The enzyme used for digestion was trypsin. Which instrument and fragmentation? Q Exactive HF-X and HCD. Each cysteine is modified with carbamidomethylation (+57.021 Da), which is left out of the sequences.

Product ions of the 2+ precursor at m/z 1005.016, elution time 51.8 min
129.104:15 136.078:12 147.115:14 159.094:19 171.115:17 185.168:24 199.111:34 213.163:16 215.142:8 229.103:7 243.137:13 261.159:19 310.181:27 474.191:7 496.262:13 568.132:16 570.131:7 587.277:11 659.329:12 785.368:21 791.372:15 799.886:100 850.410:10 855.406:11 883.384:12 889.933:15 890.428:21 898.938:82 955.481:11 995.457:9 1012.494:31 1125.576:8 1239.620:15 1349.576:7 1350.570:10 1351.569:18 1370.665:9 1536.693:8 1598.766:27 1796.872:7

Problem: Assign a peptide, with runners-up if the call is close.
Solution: VLPTPMMNIINGGSHADNK
Conf.: very strong, 99%

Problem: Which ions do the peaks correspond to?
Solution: 129.104 (y1-H2O) | 147.115 (y1) | 171.115 (PT-CO internal) | 185.168 (a2) | 199.111 (PT internal) | 213.163 (b2) | 229.103 (PM internal) | 261.159 (y2) | 474.191 (PMMN internal) | 587.277 (PMMNI internal) | 785.368 (y8) | 791.372 (y15-NH3++) | 799.886 (y15++) | 850.410 (y16++) | 889.933 (y17-H2O++) | 890.428 (y17-NH3++) | 898.938 (y17++) | 955.481 (y18++) | 1012.494 (y10) | 1125.576 (y11) | 1239.620 (y12) | 1370.665 (y13) | 1598.766 (y15) | 1796.872 (y17)

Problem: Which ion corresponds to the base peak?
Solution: Peak at m/z 799.886, assigned y15++: the last 15 residues (PMMNIINGGSHADNK), charge 2+.

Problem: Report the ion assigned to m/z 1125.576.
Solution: The peak at m/z 1125.576 is the ion y11, which here means the last 11 residues (IINGGSHADNK), charge 1+.

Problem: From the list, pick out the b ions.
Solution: b2.

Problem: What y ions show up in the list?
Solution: y1, y2, y8, y10, y11, y12, y13, y15, y16, y17 and y18.